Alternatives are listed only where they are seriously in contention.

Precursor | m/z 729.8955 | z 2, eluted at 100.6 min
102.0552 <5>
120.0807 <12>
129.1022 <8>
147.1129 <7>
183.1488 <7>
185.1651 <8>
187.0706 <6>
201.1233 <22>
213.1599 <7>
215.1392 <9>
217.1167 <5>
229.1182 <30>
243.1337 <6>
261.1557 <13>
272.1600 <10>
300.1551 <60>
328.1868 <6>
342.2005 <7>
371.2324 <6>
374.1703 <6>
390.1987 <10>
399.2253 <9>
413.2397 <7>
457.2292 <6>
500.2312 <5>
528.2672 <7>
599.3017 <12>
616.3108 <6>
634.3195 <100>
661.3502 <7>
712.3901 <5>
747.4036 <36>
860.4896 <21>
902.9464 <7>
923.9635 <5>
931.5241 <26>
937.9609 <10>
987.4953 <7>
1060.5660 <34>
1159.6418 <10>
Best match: ADIVEALLPFEGGK
Conf.: near certain, 99%
Lower-ranked matches: none close
Modified residues: none | Chemical formula: C67H107N15O21 | Calculated mass: 1457.7766 Da | Cleavages seen: 10 of 13 | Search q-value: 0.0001 | Protein's organism: Giardia intestinalis | Neutral mass: 1457.776 Da
Peak annotations: {"E immonium": 102.0552, "F immonium": 120.0807, "y1-H2O": 129.1022, "y1": 147.1129, "internal IV-CO": 185.1651, "b2": 187.0706, "internal DI-CO": 201.1233, "internal IV": 213.1599, "internal DI": 229.1182, "y3": 261.1557, "a3": 272.1600, "b3": 300.1551, "internal DIV": 328.1868, "internal IVE": 342.2005, "internal PFE": 374.1703, "y4": 390.1987, "b4": 399.2253, "internal IVEA": 413.2397, "internal DIVE": 457.2292, "b5": 528.2672, "b6": 599.3017, "y6-H2O": 616.3108, "y6": 634.3195, "b7": 712.3901, "y7": 747.4036, "y8": 860.4896, "y9": 931.5241, "y10": 1060.5660, "y11": 1159.6418}

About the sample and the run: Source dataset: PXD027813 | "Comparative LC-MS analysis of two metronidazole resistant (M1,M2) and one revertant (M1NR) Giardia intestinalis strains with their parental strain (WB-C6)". Sample from Giardia lamblia ATCC 50803. Recorded for this sample: material: trophozoite cells; medium: TYI-S-33; strain: WB-C6; genotype: parental, metronidazole sensitive. The digesting enzyme was trypsin. Instrument used: Q Exactive Plus. Fragmentation used: HCD.